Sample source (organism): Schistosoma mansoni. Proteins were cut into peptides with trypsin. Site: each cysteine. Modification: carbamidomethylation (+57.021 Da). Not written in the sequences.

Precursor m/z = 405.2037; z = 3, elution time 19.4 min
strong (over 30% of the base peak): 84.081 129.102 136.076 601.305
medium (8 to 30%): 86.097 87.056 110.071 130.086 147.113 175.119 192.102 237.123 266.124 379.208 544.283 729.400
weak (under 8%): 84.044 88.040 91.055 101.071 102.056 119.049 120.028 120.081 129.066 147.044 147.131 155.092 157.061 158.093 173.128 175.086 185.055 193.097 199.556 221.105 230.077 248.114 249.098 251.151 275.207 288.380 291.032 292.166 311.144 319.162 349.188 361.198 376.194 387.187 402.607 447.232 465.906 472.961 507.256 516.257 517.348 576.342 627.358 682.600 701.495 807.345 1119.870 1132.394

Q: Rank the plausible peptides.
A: YTGYKGPASNR
Match confidence: confident
Also possible: -

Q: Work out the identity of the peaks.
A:
  84.08 imm K-17
  87.06 imm N
  136.08 imm Y
  158.09 y1-17
  175.12 y1
  237.12 a2
  292.17 int. YK
  349.19 int. GYK
  376.19 y3
  447.23 y4
  544.28 y5
  601.31 y6
  729.40 y7

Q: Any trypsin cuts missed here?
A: Missed after K5; count 1.